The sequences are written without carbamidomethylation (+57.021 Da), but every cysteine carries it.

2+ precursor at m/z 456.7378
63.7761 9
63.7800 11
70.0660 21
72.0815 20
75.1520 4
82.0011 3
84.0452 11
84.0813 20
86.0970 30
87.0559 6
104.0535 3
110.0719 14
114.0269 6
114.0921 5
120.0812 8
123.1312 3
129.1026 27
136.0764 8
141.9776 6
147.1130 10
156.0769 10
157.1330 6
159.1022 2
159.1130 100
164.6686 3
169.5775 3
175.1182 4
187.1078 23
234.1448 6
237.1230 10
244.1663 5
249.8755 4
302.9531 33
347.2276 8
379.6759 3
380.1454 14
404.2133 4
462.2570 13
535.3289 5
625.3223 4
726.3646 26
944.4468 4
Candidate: SVTYDLSK
Estimated confidence: secure
Mods: none | Elemental formula: C40H65N9O15 | Monoisotopic mass: 911.4600 Da | Error: +1.1 ppm | Intensity explained: 61% | Backbone bonds with an ion: 6 of 7 | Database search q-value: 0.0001 | Residues the ladder does not order: S1-V2
Labelled peaks:
* 159.1130 = a2
* 86.0970 = imm. L/I
* 129.1026 = y1-H2O
* 726.3646 = y6
* 187.1078 = b2
* 84.0813 = imm. K-NH3
* 72.0815 = imm. V
* 380.1454 = internal-TYD
* 462.2570 = y4
* 147.1130 = y1
* 347.2276 = y3
* 136.0764 = imm. Y
* 234.1448 = y2
* 404.2133 = y7-H2O++
* 625.3223 = y5

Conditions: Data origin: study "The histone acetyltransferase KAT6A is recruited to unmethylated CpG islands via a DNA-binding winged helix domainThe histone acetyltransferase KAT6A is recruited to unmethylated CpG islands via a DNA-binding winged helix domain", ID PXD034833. Taxonomy: Homo sapiens. Recorded for this sample: strain: HEK293; material: cells; extract: FLAG immunoprecipitation. The peptides come from proteins digested with trypsin. Fragmentation was carried out by HCD, with Q Exactive HF as the instrument.